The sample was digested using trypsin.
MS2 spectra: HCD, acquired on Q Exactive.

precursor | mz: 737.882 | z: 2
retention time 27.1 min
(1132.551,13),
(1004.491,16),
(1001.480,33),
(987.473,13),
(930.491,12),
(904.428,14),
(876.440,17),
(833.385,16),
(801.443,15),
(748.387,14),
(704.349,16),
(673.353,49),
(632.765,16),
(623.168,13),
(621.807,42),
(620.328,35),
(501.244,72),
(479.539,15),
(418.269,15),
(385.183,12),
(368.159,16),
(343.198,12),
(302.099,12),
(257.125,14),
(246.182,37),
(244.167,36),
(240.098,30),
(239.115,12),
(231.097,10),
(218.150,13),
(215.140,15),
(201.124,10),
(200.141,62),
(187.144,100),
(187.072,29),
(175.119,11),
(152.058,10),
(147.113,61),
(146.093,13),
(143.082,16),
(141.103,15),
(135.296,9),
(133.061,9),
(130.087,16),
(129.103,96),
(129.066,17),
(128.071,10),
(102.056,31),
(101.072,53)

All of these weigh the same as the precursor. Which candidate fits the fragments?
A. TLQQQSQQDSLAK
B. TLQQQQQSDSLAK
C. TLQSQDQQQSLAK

The answer is TLQQQQQSDSLAK, option B.

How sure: confident
Peak assignments: 101.072 immonium Q, 129.103 y1-H2O, 130.087 y1-NH3, 147.113 y1, 187.144 a2, 200.141 y2-H2O, 201.124 y2-NH3, 215.140 b2, 218.150 y2, 343.198 b3, 385.183 int QQQ, 418.269 y4, 620.328 y6, 621.807 y11-H2O++, 748.387 y7, 876.440 y8, 987.473 y9-NH3, 1004.491 y9, 1132.551 y10